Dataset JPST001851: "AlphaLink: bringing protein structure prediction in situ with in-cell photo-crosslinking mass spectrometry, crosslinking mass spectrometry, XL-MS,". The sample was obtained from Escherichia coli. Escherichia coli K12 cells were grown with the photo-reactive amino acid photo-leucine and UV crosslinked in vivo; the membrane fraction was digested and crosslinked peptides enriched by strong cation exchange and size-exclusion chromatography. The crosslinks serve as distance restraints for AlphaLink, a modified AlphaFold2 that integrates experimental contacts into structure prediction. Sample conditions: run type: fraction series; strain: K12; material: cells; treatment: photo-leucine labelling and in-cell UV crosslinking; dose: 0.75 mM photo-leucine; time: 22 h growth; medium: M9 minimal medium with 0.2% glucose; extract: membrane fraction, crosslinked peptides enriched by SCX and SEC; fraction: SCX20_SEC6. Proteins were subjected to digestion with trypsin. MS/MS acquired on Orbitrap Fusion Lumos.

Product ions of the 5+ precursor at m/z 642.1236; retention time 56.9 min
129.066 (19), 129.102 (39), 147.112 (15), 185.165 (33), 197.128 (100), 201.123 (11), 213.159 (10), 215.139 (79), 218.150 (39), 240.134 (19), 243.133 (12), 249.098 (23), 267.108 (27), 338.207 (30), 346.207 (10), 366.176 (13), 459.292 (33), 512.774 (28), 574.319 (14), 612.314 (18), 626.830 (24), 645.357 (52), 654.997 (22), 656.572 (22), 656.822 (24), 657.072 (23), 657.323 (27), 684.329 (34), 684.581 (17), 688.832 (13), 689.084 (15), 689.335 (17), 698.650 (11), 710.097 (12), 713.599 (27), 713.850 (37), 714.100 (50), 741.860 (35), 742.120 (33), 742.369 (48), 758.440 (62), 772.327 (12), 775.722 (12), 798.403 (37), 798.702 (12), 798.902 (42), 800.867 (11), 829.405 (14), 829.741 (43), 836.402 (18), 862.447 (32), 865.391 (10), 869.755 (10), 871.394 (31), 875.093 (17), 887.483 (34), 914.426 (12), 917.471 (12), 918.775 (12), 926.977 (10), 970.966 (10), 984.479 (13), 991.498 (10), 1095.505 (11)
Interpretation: EILVEHYDNIEQKIDDIDHEIADLQAK 0.99
PTMs: none; Formula: C140H220N36O50; Calculated mass: 3205.5779 Da; Error: +1.2 ppm; Bond coverage: 16 of 26; Protein: Proline/betaine transporter (proP, P0C0L8)
Annotation:
- 129.102: y1-H2O
- 147.112: y1
- 185.165: int. LV-CO
- 201.123: y2-NH3
- 213.159: int. LV
- 215.139: a2
- 218.150: y2
- 243.133: b2
- 249.098: int. EH-H2O
- 267.108: int. EH
- 338.207: b3-H2O
- 346.207: y3
- 366.176: int. VEH
- 459.292: y4
- 512.774: y9²⁺
- 574.319: y5
- 626.830: y11²⁺
- 645.357: y6
- 741.860: y13²⁺
- 758.440: y7
- 798.403: y14²⁺
- 798.902: y14²⁺+i
- 829.405: y21³⁺
- 862.447: y15²⁺
- 875.093: y22³⁺
- 887.483: y8
- 917.471: y16-H2O²⁺
- 1095.505: b9-H2O